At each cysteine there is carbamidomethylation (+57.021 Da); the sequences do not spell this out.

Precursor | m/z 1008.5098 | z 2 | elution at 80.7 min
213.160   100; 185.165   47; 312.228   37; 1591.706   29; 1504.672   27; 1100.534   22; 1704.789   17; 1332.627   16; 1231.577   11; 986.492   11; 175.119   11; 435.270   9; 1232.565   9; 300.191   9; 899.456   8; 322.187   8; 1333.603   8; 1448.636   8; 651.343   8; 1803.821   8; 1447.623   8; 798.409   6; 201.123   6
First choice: VIVLSGDTMNSTFSEIFR
Reliability: secure
Could also be: none
Modifications: none | Formula: C89H142N22O29S | Taxon: Homo sapiens
Peak annotations:
y_1: 175.119
a_2: 185.165
LS internal: 201.123
b_2: 213.160
VLS internal: 300.191
b_3: 312.228
y_2: 322.187
y_3: 435.270
y_5: 651.343
y_6: 798.409
y_7: 899.456
y_8: 986.492
y_9: 1100.534
y_10: 1231.577
y_11: 1332.627
y_13: 1504.672
y_14: 1591.706
y_15: 1704.789

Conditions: The sample comes from Homo sapiens. Experimental condition: clinical group: histologically normal; time: adult; material: testis; extract: basic reversed-phase peptide fractionation; method: basic reversed-phase fractionation, LTQ Orbitrap Elite; fraction: 09. The proteins were cleaved with trypsin. Precursor fragmentation: HCD.